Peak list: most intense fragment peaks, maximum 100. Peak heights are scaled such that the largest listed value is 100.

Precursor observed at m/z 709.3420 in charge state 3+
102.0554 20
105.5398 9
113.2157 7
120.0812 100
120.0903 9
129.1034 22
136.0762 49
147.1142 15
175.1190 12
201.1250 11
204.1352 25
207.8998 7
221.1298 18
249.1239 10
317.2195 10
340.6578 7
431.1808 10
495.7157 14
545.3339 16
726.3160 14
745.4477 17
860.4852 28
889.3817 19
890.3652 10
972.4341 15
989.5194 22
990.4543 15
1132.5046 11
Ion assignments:
147.1142 y1
204.1352 y2
317.2195 y3
545.3339 y5
745.4477 y7
860.4852 y8
989.5194 y9
726.3160 b5
889.3817 b6
495.7157 b7(2+)
990.4543 b16(2+)
129.1034 y1-H2O
201.1250 int. SL
221.1298 int. TF-CO
249.1239 int. TF
431.1808 int. DSLD
102.0554 imm. E
120.0812 imm. F
136.0762 imm. Y
Top hit: KEYW[+31.9898]SYTFEDSLDLLGK (85%)
Elemental formula: C98H140N20O33
Calculated monoisotopic mass: 2124.9892 Da
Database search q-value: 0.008
From protein: Citrate synthase, mitochondrial (CIT1, P00890)
Species: Saccharomyces cerevisiae
Neutral mass: 2125.004 Da
Order not fixed by the main ion series: K1-S5, S11-L12, D13-L14

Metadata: organism=Saccharomyces cerevisiae. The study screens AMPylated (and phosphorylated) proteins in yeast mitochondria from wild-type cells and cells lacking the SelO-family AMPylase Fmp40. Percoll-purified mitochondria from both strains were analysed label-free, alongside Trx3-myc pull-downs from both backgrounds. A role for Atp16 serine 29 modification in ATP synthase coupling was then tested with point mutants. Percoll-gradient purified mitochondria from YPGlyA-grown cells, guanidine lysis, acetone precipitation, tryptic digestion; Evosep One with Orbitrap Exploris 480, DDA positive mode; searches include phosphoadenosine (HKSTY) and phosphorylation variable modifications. Sample conditions: material: mitochondria; genotype: wild type; method: Orbitrap Exploris 480, DDA positive mode. The proteins had been digested by trypsin. Ions fragmented via HCD.